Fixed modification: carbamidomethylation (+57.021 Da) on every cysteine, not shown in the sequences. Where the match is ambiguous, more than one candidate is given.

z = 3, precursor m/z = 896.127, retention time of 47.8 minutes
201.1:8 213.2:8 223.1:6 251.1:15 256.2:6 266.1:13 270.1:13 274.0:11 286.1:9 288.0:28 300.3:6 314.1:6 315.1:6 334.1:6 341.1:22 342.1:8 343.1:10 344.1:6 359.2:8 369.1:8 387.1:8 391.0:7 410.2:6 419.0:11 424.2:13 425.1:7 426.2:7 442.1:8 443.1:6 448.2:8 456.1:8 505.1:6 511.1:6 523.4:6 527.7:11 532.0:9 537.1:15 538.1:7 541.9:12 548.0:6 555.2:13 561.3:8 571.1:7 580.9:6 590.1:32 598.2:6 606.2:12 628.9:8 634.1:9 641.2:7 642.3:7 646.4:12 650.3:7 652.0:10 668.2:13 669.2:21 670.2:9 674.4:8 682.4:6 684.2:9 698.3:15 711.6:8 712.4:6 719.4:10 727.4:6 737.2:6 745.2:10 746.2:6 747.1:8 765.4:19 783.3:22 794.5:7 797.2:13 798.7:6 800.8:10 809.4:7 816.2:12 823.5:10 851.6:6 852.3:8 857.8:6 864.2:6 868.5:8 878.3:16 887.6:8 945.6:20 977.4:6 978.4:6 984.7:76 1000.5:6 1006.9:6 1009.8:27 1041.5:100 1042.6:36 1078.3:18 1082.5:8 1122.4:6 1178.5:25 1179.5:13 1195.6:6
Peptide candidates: {"DGDMLHKGEVIAELHGPAAALLSGER": "almost certain"}
PTMs: none | Chemical formula: C115H188N34O38S | Explained intensity: 51% | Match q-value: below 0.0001 | Protein: Probable nicotinate-nucleotide pyrophosphorylase [carboxylating] (nadC, P39666) | Protein's organism: Bacillus subtilis | Order not fixed by the main ion series: D1-D3, G8-V10, S23-R26
Peaks accounted for:
| m/z | ion |
|---|---|
| 286.1 | y2-H2O |
| 288.0 | b3 |
| 343.1 | y3-H2O |
| 419.0 | b4 |
| 448.2 | y4 |
| 532.0 | b5 |
| 541.9 | b10++ |
| 561.3 | y5 |
| 590.1 | y12++ |
| 634.1 | b12++ |
| 646.4 | y13++ |
| 669.2 | b6 |
| 670.2 | b6 isotope |
| 674.4 | y6 |
| 698.3 | b13++ |
| 727.4 | y7-H2O |
| 745.2 | y7 |
| 746.2 | y7 isotope |
| 797.2 | b7 |
| 823.5 | b15++ |
| 852.3 | y17++ or b16++ |
| 887.6 | y9 |
| 945.6 | y19++ |
| 984.7 | y10 |
| 1006.9 | b20++ |
| 1009.8 | y20++ |
| 1041.5 | y11 |
| 1042.6 | y11 isotope |
| 1078.3 | y21++ |
| 1082.5 | b10 |
| 1178.5 | y12 |
| 1179.5 | y12 isotope |
| 1195.6 | b11 |

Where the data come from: The sample is from Bacillus subtilis subsp. subtilis NCIB 3610 = ATCC 6051 = DSM 10. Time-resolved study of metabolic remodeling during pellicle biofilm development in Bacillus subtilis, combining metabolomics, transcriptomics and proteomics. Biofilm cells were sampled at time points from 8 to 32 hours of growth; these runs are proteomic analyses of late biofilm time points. Peptides were generated by digestion with trypsin. How were the ions fragmented? By HCD. Fragments were measured at unit resolution, so match them within 0.5 m/z.